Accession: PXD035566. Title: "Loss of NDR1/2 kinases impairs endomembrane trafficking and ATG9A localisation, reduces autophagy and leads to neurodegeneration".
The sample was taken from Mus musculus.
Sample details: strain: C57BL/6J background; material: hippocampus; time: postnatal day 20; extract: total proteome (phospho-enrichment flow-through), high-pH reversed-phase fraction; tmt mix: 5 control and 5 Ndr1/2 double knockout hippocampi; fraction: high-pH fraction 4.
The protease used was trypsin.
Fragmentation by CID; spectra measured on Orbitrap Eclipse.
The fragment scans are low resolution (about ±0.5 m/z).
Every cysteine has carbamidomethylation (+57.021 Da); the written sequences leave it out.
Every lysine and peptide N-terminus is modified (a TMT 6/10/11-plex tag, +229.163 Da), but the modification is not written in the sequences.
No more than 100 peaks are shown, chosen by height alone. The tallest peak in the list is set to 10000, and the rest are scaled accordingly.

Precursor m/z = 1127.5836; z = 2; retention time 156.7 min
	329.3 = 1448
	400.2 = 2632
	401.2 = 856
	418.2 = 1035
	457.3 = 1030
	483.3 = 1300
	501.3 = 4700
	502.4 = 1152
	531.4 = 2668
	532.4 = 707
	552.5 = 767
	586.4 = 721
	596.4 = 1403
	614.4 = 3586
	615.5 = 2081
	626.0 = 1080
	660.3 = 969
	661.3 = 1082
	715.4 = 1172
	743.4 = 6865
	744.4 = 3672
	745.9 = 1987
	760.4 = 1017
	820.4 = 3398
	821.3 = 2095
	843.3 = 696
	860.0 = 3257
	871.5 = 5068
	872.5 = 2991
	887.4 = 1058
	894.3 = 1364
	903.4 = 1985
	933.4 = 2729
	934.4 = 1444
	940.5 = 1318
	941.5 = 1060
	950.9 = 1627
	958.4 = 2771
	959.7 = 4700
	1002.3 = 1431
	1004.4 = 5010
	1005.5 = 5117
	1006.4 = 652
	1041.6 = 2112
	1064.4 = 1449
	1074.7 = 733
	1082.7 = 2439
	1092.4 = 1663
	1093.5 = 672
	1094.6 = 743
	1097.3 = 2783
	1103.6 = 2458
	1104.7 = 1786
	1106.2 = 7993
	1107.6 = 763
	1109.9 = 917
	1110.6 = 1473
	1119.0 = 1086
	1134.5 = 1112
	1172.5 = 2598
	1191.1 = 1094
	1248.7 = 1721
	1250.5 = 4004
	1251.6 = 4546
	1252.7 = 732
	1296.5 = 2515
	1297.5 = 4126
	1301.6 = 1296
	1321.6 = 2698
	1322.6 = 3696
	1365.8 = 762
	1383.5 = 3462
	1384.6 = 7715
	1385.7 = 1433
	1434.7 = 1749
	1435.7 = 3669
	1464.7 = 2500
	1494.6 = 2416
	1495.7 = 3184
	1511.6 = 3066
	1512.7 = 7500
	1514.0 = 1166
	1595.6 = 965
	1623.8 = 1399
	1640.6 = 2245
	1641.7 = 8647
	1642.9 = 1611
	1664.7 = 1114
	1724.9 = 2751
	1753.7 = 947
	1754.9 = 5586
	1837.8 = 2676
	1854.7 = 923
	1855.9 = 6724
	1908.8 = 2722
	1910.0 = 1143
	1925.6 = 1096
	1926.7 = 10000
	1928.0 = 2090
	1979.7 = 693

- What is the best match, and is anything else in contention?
  VATLEQSYEALCELAATR, 99%

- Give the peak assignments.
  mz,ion
329.3,b(1)+
400.2,b(2)+
401.2,b(2)+ 13C
418.2,y(4)+
483.3,b(3)-H2O+
501.3,b(3)+
502.4,b(3)+ 13C
586.4,a(4)+
596.4,b(4)-H2O+
614.4,b(4)+
660.3,y(6)+
715.4,a(5)+
743.4,b(5)+
744.4,b(5)+ 13C
820.4,y(7)+
821.3,y(7)+ 13C
843.3,a(6)+
871.5,b(6)+
872.5,b(6)+ 13C
933.4,y(8)+
934.4,y(8)+ 13C
940.5,b(7)-H2O+
958.4,b(7)+
1004.4,y(9)+
1103.6,b(8)-H2O+
1104.7,b(8)-H2O+ 13C
1250.5,b(9)+
1296.5,y(11)+
1321.6,b(10)+
1383.5,y(12)+
1434.7,b(11)+
1494.6,y(13)-NH3+
1511.6,y(13)+
1640.6,y(14)+
1753.7,y(15)+
1837.8,y(16)-NH3+

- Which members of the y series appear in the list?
  y4, y6, y7, y8, y9, y11, y12, y13, y14 and y15.

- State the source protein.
  Spectrin beta chain (Sptbn2, Q68FG2), residues 616 to 633.

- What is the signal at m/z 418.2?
  The peak at m/z 418.2 is y(4)+: the last 4 residues (AATR), charge 1+.